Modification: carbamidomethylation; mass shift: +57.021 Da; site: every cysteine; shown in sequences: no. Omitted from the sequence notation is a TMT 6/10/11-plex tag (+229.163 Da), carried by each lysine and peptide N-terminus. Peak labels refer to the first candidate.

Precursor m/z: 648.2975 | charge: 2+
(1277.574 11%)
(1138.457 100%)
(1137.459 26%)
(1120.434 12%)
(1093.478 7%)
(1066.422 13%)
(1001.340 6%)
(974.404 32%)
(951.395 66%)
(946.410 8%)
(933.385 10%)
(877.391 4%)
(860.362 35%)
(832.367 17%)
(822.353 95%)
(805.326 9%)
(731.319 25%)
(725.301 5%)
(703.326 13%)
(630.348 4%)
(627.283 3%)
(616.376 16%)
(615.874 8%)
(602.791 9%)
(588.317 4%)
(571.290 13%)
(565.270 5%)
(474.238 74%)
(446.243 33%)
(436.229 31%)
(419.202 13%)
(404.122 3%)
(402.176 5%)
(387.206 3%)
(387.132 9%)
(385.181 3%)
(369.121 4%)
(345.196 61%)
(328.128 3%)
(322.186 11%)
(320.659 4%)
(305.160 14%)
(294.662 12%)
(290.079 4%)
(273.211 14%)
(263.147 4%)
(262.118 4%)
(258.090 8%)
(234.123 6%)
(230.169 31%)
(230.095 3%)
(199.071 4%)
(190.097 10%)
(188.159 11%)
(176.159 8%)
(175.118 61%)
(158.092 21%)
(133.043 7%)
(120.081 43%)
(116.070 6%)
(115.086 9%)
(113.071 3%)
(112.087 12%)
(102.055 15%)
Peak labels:
mz,ion
822.353,y6
474.238,b2
951.395,y7
175.118,y1
345.196,b1
120.081,immonium F
860.362,b5
446.243,a2
974.404,b6
436.229,y3
230.169,cleaved tag
731.319,b4
158.092,y1-17
832.367,a5
102.055,immonium E
305.160,y2-17
703.326,a4
419.202,y3-17
571.290,b3
112.087,immonium R-17
322.186,y2
933.385,y7-18
805.326,y6-17
387.132,int EPC
258.090,int PC
946.410,a6
133.043,immonium C(cam)
234.123,int NF-28
565.270,y4
725.301,y5
369.121,int EPC-18
290.079,int CE
262.118,int NF
404.122,int CEN
230.095,int PC-28
Match: DEPCENFR [99%]
Mods: only the fixed ones
Chemical formula: C51[13C]4H83N14[15N]O19S
Theoretical neutral mass: 1294.5815 Da
Error: -0.8 ppm
Share of listed intensity explained: 71%
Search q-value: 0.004
Source protein: ShKT domain-containing protein (NEMVEDRAFT_v1g241092, A7RW24)
Measured neutral mass: 1294.580 Da
Termini: one end was not made by the enzyme
Order taken from the database: none

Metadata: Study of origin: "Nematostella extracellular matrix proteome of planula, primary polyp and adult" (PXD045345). This one is from Nematostella vectensis. Conditions of this sample: material: decellularized mesoglea (extracellular matrix). Proteolytic enzyme: trypsin. Measurements were performed with Q Exactive as the instrument.